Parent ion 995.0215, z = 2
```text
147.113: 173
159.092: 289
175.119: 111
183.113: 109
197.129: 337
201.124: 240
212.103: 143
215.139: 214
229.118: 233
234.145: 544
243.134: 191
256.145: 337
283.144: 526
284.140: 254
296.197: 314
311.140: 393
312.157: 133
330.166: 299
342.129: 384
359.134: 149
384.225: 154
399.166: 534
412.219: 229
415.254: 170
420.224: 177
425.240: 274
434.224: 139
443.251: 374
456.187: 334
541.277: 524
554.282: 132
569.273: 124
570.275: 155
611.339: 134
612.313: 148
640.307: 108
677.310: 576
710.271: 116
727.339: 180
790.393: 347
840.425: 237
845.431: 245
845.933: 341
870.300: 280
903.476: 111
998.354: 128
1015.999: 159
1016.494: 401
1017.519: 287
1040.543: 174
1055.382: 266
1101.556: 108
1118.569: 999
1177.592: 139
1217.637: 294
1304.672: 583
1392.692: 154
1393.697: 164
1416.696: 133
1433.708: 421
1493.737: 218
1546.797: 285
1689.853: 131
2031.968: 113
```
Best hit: ITVELESVTNLLNEAESK
Reliability: secure
Modified residues: none
Molecular formula: C85H145N21O33
Calculated mass: 1988.0314 Da
Matched intensity: 42%
Backbone bonds with an ion: 13 of 17
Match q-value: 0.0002
From protein: Myosin, heavy chain 11a, smooth muscle (MYH11, A0A671WNR2)
Residues: 1278-1295
Protein's organism: Sparus aurata
Measured neutral mass: 1988.028 Da
Residues whose order the peaks leave open: I1-T2, V3-E4, N13-E14, A15-E16
Assigned peaks: 147.113: y1 | 197.129: b2-H2O | 215.139: b2 | 234.145: y2 | 296.197: b3-H2O | 312.157: int. TVE-H2O | 330.166: int. TVE | 415.254: a4 | 425.240: b4-H2O | 434.224: y4 | 443.251: b4 | 677.310: y6 | 790.393: y7 | 903.476: y8 | 1017.519: y9 | 1118.569: y10 | 1217.637: y11 | 1304.672: y12 | 1416.696: y13-NH3 | 1433.708: y13 | 1546.797: y14

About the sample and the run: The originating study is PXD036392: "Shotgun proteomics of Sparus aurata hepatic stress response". The sample was obtained from Sparus aurata. The protease used was trypsin. Instrument | Q Exactive.